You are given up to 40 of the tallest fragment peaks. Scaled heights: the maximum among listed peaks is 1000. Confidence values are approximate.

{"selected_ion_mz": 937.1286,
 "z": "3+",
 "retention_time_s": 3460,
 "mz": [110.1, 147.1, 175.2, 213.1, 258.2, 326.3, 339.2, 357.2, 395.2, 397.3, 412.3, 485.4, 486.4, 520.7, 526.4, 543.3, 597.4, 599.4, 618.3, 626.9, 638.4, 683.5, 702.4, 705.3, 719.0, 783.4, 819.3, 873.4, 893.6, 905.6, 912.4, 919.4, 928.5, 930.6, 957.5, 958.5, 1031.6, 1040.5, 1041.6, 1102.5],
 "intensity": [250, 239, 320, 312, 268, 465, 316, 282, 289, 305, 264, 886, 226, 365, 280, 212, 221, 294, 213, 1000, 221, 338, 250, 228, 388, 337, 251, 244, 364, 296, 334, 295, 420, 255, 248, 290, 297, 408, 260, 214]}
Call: AEGHNFK[+57.0215]AQPDLAEAAATTTENPLQK
Probability correct: 60%
Measured neutral mass: 2808.364 Da
Interpreted peaks: 147.1 y1; 485.4 y4; 599.4 y5; 930.6 y8; 1031.6 y9; 1102.5 y10; 258.2 b3; 395.2 b4; 912.4 b8; 1040.5 b9; 520.7 b9²⁺; 626.9 b11²⁺; 683.5 b12²⁺; 783.4 b14²⁺; 819.3 b15²⁺; 719.0 b13²⁺ or y20³⁺; 110.1 imm(H); 486.4 y4 isotope

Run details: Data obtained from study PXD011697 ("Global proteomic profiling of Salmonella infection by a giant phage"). The sample: organism: Salmonella enterica serovar Typhimurium; material: cells; medium: M9CA medium with glucose. Peptides were produced with trypsin as the protease. Acquisition was done on Orbitrap Fusion Lumos. Expect fragment mass errors of up to 0.5 m/z.